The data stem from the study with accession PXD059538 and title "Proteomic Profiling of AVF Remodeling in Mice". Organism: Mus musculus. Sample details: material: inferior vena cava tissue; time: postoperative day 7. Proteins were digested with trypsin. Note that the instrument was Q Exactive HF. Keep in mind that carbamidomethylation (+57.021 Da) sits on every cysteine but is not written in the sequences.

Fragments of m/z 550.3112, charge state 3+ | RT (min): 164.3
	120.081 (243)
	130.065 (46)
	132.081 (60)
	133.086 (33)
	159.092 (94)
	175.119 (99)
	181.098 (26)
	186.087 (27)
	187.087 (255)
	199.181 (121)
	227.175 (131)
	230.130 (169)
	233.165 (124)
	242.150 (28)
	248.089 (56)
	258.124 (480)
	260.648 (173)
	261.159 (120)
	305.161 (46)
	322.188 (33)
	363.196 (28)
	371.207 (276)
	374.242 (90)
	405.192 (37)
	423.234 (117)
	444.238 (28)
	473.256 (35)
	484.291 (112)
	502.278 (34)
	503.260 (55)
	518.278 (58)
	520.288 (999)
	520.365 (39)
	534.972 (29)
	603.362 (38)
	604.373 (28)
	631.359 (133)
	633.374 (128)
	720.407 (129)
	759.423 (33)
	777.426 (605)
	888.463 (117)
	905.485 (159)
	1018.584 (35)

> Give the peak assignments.
175.119: y1 +R, 322.188: y2 +F, 423.234: y3 +T, 520.288: y4 +P, 260.648: y4++, 633.374: y5 +L, 720.407: y6 +S, 777.426: y7 +G, 905.485: y8 +Q, 258.124: b2 +AW, 371.207: b3 +L, 484.291: b4 +L, 631.359: b5 +F, 305.161: y2-NH3, 502.278: y4-H2O, 503.260: y4-NH3, 759.423: y7-H2O, 888.463: y8-NH3, 444.238: y8-H2O++, 230.130: a2, 603.362: a5, 186.087: internal QG, 199.181: internal LL-CO, 227.175: internal LL, 233.165: internal LF-CO, 242.150: internal LQ, 261.159: internal LF, 374.242: internal LLF, 120.081: immonium F, 159.092: immonium W

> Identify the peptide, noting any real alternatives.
{"AWLLFLQGSLPTFR": "confident, 99%"}

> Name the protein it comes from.
Platelet glycoprotein Ib alpha chain (Gp1ba, O35930), residues 675 to 688.